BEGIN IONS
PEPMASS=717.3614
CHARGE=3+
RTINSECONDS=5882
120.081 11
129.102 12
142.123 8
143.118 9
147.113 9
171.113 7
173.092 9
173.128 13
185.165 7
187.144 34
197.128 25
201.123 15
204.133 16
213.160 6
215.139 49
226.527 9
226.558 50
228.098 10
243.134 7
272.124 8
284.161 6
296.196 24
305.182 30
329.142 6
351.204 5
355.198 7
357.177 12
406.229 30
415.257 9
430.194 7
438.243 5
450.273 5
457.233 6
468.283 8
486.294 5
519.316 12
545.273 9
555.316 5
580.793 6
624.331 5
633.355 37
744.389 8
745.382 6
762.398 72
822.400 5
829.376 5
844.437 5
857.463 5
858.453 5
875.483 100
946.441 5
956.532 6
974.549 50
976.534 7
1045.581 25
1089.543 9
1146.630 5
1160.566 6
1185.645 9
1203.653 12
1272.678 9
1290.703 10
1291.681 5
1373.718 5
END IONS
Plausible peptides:
- GVDVVAVVAANDAFVM[Oxidation]SGWAR, 60%
Neutral mass: 2149.062 Da
Peak assignments: {"120.08": "Imm-F", "129.10": "a2", "272.12": "b3", "822.40": "y7"}

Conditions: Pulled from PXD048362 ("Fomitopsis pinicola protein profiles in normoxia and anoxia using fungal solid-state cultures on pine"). The sample material stems from Fomitopsis pinicola. The sample was digested using trypsin. Instrument: Orbitrap Exploris 480.